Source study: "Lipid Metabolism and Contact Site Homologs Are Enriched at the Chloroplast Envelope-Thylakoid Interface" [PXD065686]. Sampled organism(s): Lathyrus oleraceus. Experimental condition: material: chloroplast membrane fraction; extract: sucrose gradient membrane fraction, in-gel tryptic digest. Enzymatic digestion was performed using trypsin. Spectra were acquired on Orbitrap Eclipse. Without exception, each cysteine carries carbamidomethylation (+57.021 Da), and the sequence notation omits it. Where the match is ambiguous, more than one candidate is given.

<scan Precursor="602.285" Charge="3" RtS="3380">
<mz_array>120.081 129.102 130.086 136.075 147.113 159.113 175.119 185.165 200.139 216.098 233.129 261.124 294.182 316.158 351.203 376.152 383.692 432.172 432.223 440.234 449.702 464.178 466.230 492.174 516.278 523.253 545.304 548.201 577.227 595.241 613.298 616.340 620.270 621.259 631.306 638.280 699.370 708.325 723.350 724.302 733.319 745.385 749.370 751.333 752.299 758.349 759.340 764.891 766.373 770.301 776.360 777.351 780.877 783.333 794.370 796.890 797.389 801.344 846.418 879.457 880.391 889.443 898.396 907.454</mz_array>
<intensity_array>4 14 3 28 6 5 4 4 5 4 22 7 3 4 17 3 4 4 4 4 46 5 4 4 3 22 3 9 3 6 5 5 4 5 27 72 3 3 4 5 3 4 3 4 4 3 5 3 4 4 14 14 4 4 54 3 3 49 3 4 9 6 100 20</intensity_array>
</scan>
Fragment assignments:
898.396,y8
638.280,y6
794.370,b7
801.344,y7
449.702,y8++
136.075,immonium Y
631.306,b6
523.253,y5
233.129,int PY-CO
907.454,b8
351.203,y3
776.360,b7-H2O
129.102,y1-H2O
777.351,b7-NH3
880.391,y8-H2O
548.201,int PYN(+0.98)GD
261.124,int PY
889.443,b8-H2O
147.113,y1
613.298,b6-H2O
621.259,y6-NH3
200.139,b2
620.270,y6-H2O
432.172,int TNTD
216.098,int TN
120.081,immonium F
879.457,a8
466.230,y4
766.373,a7
783.333,y7-H2O
316.158,b6++
130.086,y1-NH3
516.278,b5
376.152,int PYN(+0.98)
294.182,y2
Candidate sequences:
* AKTNTDYLPYN(+0.98)GDGFK (prob. 99%)
PTMs: deamidation on N11
Elemental formula: C81H117N19O28
Calculated mass: 1803.8315 Da
Explained intensity: 84%
Cleavages seen: 12 of 15
Precursor neutral mass: 1803.833 Da